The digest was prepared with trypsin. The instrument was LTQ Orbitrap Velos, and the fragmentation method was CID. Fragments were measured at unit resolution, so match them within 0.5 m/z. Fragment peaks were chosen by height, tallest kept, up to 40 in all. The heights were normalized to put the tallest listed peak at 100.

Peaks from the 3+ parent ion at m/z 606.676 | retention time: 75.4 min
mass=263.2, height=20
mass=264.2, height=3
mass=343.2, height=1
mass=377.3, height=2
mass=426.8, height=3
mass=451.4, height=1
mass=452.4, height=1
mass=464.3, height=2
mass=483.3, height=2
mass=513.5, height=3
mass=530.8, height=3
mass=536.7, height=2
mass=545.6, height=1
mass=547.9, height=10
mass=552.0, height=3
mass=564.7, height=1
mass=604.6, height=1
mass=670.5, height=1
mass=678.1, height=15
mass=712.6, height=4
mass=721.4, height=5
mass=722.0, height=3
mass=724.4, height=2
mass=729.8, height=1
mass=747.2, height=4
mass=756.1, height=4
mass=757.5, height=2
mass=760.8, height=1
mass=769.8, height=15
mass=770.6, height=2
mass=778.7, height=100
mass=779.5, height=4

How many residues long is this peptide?
It has 10 residues.

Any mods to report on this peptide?
Yes. Mods: an iTRAQ 8-plex tag on the N-terminus and an iTRAQ 8-plex tag on K1.

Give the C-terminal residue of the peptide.
Phenylalanine, i.e. F.

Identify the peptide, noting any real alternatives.
1. [+304.2054]-K[+304.2054]DLELFSNPF 99%

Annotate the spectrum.
263.2  y2
426.8  b2++
483.3  b3++
547.9  b4++
678.1  b6++
712.6  b7-H2O++
721.4  b7++
724.4  y6
769.8  b8-H2O++
778.7  b8++

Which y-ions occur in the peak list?
y2 and y6.